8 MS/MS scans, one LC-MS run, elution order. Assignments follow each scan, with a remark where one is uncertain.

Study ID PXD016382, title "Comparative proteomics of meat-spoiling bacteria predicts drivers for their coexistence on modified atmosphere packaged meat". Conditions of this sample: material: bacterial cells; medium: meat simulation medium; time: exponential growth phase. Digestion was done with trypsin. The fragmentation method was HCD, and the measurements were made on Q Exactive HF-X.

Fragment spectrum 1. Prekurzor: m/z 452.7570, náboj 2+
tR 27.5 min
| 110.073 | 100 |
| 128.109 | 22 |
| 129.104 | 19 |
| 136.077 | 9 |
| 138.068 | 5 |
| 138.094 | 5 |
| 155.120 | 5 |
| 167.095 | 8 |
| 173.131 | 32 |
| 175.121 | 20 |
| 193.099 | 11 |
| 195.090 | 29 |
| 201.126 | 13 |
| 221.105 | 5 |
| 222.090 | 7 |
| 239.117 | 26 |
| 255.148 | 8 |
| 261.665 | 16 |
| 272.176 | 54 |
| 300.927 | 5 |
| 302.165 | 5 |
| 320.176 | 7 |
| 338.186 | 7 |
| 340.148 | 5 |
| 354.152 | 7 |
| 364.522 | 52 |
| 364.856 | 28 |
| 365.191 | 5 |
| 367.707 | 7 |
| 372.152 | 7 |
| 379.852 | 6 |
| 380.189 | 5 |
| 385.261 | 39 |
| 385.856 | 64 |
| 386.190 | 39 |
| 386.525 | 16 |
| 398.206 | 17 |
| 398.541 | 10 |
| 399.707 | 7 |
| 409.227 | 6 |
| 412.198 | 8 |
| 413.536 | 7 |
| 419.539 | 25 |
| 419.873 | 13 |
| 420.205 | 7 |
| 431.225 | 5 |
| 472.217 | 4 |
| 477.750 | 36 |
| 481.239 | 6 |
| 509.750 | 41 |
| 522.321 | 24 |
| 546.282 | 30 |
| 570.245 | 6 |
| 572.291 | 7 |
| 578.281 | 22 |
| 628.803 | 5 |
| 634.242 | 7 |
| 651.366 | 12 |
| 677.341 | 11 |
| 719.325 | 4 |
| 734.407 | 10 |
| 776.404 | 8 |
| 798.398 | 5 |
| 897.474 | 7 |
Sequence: KVMEEIR
How sure: fairly confident, 90%
Could also be: none close
Monoisotopic mass: 903.4848 Da
Intensity explained: 7%
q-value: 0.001
Labelled peaks:
ion	m/z
y4	546.282
y1	175.121
y5	677.341
y6	776.404
y6-NH3++	380.189

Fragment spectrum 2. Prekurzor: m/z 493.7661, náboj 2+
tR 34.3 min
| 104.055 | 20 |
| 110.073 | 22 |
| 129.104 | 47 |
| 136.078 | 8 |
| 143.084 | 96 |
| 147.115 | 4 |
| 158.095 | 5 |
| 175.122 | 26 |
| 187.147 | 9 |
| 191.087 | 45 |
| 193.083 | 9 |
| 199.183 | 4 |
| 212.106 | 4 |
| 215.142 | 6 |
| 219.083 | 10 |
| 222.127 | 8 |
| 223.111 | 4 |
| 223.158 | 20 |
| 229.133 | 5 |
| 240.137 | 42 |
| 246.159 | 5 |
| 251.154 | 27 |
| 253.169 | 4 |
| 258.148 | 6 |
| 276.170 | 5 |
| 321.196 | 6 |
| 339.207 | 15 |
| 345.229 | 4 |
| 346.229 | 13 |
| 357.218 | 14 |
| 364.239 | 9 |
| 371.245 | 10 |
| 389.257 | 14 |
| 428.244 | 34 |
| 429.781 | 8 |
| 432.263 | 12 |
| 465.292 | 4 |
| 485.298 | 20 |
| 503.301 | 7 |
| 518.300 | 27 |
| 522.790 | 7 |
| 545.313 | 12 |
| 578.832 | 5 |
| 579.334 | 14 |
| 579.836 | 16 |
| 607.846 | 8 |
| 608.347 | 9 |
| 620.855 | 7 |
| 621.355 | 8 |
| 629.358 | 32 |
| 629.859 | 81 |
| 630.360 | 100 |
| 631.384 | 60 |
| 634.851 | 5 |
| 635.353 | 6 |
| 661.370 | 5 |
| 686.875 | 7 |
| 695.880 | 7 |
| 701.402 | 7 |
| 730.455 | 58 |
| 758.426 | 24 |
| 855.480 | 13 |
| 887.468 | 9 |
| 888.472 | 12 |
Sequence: MPGGVSSPVR
How sure: fairly confident, 90%
Could also be: none close
Monoisotopic mass: 985.5015 Da
Intensity explained: 13%
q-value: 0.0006
Labelled peaks:
ion	m/z
y9++	428.244
y1	175.122
y8	758.426
immonium M	104.055
y9	855.480
y5	545.313
y3	371.245
y7	701.402
y1-NH3	158.095

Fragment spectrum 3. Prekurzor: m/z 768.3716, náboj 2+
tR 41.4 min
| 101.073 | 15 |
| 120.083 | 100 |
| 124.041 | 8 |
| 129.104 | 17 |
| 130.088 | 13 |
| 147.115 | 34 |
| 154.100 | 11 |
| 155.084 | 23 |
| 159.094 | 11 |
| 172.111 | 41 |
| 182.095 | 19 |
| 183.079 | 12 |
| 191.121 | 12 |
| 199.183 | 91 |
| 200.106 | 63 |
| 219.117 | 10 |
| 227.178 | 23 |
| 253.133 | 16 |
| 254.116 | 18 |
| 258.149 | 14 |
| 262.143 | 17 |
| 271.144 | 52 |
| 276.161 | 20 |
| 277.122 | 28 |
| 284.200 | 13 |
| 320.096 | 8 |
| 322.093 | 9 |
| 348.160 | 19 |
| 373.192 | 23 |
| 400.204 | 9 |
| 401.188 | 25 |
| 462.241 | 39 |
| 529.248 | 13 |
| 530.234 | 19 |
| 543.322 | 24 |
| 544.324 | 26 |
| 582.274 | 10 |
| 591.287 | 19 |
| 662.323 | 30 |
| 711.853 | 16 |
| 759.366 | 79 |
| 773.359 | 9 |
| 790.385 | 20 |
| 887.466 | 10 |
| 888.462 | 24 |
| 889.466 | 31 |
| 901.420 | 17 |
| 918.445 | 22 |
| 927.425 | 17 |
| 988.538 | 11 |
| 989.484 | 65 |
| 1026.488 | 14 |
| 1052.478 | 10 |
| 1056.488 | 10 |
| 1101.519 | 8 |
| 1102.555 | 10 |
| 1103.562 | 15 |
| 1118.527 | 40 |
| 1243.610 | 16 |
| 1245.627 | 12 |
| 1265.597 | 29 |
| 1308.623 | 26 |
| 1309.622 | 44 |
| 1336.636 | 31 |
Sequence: QAAFEAQQAEWEK
How sure: confident, 99%
Could also be: none close
Monoisotopic mass: 1534.7052 Da
Intensity explained: 64%
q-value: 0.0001
Labelled peaks:
ion	m/z
immonium F	120.083
prec-H2O++	759.366
y8	989.484
b2	200.106
b3	271.144
a2	172.111
y9	1118.527
y3	462.241
y1	147.115
y11	1336.636
y5	662.323
y10	1265.597
int FE	277.122
b4-NH3	401.188
y7	918.445
y6	790.385
y2	276.161
y4	591.287
b2-H2O	182.095
int AFE	348.160
b5-NH3	530.234
b3-NH3	254.116
y1-H2O	129.104
y7-NH3	901.420
b3-H2O	253.133
a1	101.073
y2-H2O	258.149
y1-NH3	130.088
b5-H2O	529.248
b2-NH3	183.079
int AF-CO	191.121
immonium W	159.094
int AF	219.117
b10-H2O	1056.488
b4-H2O	400.204
y6-NH3	773.359

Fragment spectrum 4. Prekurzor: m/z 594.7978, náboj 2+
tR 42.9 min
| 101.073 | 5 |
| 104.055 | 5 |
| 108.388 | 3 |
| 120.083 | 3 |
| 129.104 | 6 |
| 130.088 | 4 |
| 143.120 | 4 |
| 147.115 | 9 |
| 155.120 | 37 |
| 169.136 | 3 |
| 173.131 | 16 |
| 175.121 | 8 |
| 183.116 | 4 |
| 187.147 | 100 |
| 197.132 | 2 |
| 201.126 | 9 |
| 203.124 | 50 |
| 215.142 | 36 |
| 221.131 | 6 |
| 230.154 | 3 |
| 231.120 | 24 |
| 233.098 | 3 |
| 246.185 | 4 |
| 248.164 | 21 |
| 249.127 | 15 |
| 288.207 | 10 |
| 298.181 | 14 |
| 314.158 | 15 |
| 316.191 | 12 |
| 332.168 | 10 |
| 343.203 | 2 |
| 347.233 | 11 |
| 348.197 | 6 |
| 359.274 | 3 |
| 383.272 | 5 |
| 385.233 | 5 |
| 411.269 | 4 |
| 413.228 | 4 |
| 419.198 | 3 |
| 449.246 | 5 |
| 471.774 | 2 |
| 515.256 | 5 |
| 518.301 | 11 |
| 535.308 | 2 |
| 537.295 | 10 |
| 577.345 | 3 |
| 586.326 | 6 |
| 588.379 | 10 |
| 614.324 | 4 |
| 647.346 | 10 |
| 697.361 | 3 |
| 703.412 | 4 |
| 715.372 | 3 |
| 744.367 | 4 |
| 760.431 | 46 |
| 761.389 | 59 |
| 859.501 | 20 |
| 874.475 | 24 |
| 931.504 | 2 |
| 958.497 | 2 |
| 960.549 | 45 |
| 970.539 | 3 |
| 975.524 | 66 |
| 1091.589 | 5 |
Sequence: [Gln->pyro-Glu]-QGLHSPYFEK
How sure: tentative, 60%
Could also be: none close
Labelled peaks:
ion	m/z
y1	147.115
y1-NH3	130.088
b4	419.198
immonium F	120.083

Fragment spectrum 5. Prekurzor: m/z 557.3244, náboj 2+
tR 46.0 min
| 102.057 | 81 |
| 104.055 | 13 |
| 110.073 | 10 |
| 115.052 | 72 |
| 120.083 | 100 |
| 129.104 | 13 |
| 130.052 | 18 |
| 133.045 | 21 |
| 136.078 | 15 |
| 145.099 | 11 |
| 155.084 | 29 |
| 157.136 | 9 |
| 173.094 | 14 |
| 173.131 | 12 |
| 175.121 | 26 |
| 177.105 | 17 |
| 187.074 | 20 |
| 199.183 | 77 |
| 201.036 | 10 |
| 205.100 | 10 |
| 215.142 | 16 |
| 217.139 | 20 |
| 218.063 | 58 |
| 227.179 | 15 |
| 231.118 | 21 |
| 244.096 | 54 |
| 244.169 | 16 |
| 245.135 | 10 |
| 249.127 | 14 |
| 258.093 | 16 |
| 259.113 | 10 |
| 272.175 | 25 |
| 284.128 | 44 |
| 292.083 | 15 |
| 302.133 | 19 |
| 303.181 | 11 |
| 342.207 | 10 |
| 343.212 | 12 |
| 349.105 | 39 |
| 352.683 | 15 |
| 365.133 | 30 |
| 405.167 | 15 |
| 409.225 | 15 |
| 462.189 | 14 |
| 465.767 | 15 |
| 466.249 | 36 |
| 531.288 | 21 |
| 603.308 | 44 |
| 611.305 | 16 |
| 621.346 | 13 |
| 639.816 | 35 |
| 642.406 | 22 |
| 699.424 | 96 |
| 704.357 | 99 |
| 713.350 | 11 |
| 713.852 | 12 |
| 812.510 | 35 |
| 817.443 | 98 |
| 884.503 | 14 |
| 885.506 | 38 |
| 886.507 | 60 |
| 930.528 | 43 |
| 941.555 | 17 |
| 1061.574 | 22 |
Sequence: ATEIGGSLIPR
How sure: confident, 99%
Could also be: none close
Monoisotopic mass: 1112.6190 Da
Intensity explained: 22%
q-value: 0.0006
Labelled peaks:
ion	m/z
y7	699.424
immonium E	102.057
b3-H2O	284.128
y8	812.510
b2-H2O	155.084
y1	175.121
y2	272.175
y6	642.406
y9	941.555
b2	173.094
a2	145.099

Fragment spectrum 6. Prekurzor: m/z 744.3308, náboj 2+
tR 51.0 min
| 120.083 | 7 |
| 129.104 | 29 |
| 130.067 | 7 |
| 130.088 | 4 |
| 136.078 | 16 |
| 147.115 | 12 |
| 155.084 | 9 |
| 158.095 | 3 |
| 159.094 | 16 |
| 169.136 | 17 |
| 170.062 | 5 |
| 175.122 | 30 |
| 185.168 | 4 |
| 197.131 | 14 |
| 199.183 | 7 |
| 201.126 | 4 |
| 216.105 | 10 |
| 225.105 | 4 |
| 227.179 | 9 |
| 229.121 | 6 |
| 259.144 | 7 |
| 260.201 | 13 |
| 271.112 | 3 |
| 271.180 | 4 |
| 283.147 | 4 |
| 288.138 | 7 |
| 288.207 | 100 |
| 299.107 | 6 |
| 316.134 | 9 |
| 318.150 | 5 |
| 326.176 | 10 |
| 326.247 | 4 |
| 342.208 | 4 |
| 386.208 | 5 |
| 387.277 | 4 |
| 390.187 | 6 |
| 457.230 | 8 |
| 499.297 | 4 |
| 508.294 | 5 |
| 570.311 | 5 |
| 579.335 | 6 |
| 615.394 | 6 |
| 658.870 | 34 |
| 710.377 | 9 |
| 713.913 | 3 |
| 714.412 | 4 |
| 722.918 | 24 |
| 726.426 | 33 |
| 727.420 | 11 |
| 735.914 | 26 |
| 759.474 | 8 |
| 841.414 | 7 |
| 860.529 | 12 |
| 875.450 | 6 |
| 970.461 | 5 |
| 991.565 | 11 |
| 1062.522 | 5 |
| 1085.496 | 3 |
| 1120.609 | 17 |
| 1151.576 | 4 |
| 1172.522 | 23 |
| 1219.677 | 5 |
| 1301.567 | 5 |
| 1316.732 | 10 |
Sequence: WESDEMMAAVYR
How sure: confident, 99%
Could also be: none close
Monoisotopic mass: 1486.6221 Da
Intensity explained: 21%
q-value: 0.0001
Labelled peaks:
ion	m/z
y1	175.122
y10	1172.522
immonium Y	136.078
immonium W	159.094
b2	316.134
y6	710.377
y7	841.414
a2	288.138
y5	579.335
y4	508.294
y11	1301.567
y8	970.461
y9	1085.496
y1-NH3	158.095

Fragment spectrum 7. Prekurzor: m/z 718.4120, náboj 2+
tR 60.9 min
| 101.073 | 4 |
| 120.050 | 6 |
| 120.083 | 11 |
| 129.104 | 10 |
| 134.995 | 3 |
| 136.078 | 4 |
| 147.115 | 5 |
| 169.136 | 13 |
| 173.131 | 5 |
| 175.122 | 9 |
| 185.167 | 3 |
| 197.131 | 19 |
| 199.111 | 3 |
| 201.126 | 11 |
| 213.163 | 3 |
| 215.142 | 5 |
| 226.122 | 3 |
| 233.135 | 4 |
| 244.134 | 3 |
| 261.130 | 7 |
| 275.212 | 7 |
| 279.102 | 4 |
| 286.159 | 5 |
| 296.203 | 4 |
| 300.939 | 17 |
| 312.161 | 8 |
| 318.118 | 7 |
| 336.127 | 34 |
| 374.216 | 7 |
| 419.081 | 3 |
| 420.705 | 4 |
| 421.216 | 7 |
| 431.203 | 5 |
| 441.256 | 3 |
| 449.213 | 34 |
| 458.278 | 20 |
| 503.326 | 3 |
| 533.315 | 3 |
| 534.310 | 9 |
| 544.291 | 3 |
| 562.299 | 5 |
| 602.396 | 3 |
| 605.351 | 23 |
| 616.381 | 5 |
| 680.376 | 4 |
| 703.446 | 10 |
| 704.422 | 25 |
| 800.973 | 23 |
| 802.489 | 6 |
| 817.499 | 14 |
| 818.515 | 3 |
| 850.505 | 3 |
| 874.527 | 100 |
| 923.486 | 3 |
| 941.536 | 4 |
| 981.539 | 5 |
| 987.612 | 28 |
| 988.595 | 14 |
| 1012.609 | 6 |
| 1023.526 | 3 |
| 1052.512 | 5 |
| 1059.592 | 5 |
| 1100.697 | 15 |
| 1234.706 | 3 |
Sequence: STM[Oxidation]LIGLVFPSVR
How sure: confident, 99%
Could also be: none close
Monoisotopic mass: 1434.7905 Da
Intensity explained: 58%
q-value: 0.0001
Labelled peaks:
ion	m/z
y8	874.527
b3	336.127
b4	449.213
y9	987.612
y6	704.422
y5	605.351
y4	458.278
y10	1100.697
y7	817.499
immonium F	120.083
y1	175.122
int M[Oxidation]LI	374.216
a4	421.216
b3-H2O	318.118
int M[Oxidation]L	261.130
b4-H2O	431.203
b5	562.299
int M[Oxidation]L-CO	233.135
int LV	213.163
y4-NH3	441.256
int LV-CO	185.167
b5-H2O	544.291

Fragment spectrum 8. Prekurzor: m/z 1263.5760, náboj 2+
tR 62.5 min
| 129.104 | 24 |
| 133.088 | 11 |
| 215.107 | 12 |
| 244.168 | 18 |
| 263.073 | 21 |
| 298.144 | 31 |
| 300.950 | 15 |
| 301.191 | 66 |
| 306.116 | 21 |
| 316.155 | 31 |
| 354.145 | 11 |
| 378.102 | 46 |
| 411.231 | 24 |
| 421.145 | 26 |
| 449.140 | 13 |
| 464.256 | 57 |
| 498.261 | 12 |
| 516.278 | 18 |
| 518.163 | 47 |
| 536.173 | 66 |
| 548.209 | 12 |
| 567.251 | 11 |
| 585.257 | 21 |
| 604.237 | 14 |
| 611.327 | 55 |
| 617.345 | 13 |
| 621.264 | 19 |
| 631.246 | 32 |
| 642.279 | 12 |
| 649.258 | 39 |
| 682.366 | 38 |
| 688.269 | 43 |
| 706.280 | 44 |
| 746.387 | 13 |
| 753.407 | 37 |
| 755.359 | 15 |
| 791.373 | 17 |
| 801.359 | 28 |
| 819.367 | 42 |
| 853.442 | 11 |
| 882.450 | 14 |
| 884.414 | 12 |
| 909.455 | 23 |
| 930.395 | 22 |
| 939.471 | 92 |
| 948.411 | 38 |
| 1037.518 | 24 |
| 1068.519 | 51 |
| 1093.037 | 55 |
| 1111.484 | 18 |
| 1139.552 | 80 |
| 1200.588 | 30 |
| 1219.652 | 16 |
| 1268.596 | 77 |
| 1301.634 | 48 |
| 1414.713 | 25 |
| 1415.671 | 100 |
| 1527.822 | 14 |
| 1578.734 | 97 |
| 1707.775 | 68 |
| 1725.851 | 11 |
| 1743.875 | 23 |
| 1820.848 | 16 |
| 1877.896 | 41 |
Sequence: SAM[Oxidation]DDLGLEYFEAEGEAAFYGPK
How sure: confident, 99%
Could also be: none close
Monoisotopic mass: 2525.0944 Da
Intensity explained: 75%
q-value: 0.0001
Labelled peaks:
ion	m/z
y13	1415.671
y14	1578.734
y9	939.471
y11	1139.552
y12	1268.596
y15	1707.775
b5	536.173
y3	301.191
y4	464.256
y5	611.327
y10	1068.519
b5-H2O	518.163
int M[Oxidation]DD	378.102
b7	706.280
b7-H2O	688.269
b8	819.367
y17	1877.896
b6	649.258
y6	682.366
b9	948.411
y7	753.407
b6-H2O	631.246
b8-H2O	801.359
b4	421.145
y1-H2O	129.104
b9-H2O	930.395
b6-CH4SO	585.257
int M[Oxidation]D	263.073
b3	306.116
a6	621.264
y2	244.168
b10	1111.484
a8	791.373
y16	1820.848
y8	882.450
int AM[Oxidation]DD	449.140
b7-CH4SO	642.279
b9-CH4SO	884.414